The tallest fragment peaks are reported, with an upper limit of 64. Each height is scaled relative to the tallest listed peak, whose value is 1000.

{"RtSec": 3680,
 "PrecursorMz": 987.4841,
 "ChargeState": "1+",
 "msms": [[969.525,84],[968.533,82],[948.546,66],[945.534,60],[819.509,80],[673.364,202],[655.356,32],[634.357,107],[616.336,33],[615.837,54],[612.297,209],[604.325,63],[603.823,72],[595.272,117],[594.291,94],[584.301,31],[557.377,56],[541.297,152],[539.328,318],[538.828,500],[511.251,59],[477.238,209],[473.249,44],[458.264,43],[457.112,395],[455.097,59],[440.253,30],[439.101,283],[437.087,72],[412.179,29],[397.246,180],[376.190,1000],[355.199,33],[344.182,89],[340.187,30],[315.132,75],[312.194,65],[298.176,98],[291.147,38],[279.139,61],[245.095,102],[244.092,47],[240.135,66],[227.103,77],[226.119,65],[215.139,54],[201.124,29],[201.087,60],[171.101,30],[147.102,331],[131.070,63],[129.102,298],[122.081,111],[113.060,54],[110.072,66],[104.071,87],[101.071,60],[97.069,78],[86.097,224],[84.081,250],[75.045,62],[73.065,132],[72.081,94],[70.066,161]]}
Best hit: AENPVTPM[Oxidation]L
Posterior probability: 99%
Modifications: oxidation on M8; Molecular formula: C42H70N10O15S; Calculated monoisotopic mass: 986.4743 Da; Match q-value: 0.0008; Neutral mass: 986.477 Da; Residues whose order the peaks leave open: A1-E2, M8-L9
Annotation:
imm(P): 70.066
imm(V): 72.081
imm(L/I): 86.097
b2: 201.087
y2-CH4SO: 215.139
y2: 279.139
int. PVT: 298.176
y3-CH4SO: 312.194
b3: 315.132
y3: 376.190
b4: 412.179
y4: 477.238
b5: 511.251
a6: 584.301
b6-H2O: 594.291
b6-NH3: 595.272
b6: 612.297
y6-H2O: 655.356
y6: 673.364

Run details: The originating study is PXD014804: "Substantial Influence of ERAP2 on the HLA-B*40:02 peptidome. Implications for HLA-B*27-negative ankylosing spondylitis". This sample is of Homo sapiens origin. Conditions of this sample: strain: HMy2.C1R transfected with HLA-B*40:02; material: B lymphoblastoid cells; extract: HLA class I-bound peptides (W6/32 immunoaffinity, acid elution). Note that the peptides were measured with no protease digestion. Instrument used: Q Exactive. Fragmentation used: HCD.